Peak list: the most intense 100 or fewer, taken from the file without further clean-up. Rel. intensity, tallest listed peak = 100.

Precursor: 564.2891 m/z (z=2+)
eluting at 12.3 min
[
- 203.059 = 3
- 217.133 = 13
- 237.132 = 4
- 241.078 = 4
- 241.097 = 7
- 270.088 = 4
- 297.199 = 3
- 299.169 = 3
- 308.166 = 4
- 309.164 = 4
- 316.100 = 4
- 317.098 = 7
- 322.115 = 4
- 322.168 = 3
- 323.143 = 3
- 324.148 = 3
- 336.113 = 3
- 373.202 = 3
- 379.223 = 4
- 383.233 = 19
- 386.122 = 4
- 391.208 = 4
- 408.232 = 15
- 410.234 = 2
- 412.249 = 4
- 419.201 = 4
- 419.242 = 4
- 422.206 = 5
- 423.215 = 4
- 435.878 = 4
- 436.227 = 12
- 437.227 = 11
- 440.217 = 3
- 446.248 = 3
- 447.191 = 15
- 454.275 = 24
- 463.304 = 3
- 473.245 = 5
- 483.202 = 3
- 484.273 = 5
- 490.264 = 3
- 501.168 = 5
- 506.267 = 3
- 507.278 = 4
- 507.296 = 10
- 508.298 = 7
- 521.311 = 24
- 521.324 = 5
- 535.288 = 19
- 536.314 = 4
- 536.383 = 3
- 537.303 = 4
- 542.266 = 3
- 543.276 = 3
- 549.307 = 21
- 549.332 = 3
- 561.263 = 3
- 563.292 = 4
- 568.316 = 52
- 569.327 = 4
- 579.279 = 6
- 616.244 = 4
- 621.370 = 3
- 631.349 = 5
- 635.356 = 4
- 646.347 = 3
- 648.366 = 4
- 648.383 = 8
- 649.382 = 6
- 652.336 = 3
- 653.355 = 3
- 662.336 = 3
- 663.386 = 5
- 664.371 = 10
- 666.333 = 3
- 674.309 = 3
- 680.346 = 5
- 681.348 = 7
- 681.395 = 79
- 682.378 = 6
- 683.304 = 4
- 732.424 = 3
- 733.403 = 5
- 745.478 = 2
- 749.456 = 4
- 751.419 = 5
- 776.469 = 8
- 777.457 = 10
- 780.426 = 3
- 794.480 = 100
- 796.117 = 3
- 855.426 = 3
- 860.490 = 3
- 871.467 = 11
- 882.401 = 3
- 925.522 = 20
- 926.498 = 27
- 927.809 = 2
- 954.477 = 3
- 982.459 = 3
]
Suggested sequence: DSMLLNAHVK (0.99)
Elemental formula: C48H82N14O15S; Monoisotopic mass: 1126.5805 Da; Explained intensity: 46%; Backbone bonds with an ion: 7 of 9; Stretches of unproven order: D1-S2, V9-K10
Annotation:
y3	383.233
y4	454.275
y5	568.316
y6	681.395
y7	794.480
y8	925.522
b4	447.191
b6	674.309
b8	882.401
y6-NH3	664.371
y7-NH3	777.457
b3-H2O	316.100
b5-H2O	542.266
internal HV	237.132
internal LNA	299.169
internal AHV	308.166
internal NAH	323.143
internal LLNA	412.249
internal LNAH	436.227

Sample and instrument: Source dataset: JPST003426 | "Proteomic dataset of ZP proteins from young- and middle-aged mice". organism=Mus musculus. The sample: material: zona pellucida from MII oocytes. The sample was digested using trypsin.